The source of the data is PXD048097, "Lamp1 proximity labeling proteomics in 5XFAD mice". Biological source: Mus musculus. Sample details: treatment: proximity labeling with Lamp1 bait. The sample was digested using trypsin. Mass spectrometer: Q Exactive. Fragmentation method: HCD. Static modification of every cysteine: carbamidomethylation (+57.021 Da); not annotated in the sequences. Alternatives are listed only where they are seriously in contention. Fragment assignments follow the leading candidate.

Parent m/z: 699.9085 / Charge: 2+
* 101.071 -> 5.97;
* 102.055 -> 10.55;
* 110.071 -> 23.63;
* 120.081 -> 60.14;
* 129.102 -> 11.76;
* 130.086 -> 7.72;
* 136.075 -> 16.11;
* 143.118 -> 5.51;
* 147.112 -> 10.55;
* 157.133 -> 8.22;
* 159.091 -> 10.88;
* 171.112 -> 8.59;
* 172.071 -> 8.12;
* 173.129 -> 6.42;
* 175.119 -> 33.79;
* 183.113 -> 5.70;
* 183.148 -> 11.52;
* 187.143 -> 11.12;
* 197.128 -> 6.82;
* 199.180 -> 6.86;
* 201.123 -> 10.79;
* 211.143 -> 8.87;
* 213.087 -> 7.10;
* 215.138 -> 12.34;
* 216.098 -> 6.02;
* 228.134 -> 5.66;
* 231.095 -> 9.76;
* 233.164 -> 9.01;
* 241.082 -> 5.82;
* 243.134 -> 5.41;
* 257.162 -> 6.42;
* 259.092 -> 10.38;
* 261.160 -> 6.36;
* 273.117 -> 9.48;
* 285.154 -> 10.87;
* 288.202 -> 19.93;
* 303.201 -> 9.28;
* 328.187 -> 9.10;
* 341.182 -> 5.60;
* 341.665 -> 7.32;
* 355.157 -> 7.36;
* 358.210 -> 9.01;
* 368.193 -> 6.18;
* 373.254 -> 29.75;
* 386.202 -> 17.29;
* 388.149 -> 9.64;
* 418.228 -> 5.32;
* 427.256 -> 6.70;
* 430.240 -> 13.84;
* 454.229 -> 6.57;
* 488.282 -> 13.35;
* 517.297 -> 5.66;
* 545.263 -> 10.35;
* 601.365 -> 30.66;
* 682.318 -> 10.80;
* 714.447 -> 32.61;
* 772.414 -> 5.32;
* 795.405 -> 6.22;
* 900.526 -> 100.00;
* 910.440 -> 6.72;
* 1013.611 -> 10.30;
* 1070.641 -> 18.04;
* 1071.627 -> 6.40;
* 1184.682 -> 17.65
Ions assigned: 175.12 y1 +R | 288.20 y2 +L | 488.28 y4 +AE | 601.37 y5 +L | 714.45 y6 +I | 900.53 y7 +W | 1013.61 y8 +I | 1070.64 y9 +G | 1184.68 y10 +N | 215.14 b2 +LT | 386.20 b4 +NG | 197.13 b2-H2O | 368.19 b4-H2O | 187.14 a2 | 358.21 a4 | 143.12 int. GI-CO | 171.11 int. GI | 172.07 int. NG | 216.10 int. TN | 243.13 int. EL | 273.12 int. TNG | 285.15 int. NGI | 427.26 int. ILAE | 102.06 imm. E | 159.09 imm. W
Best match: LTNGIWILAELR, probability 99%
Calculated mass: 1397.8031 Da | Intensity explained: 51% | Protein match: AP-2 complex subunit beta (Ap2b1, Q9DBG3) | Species: Mus musculus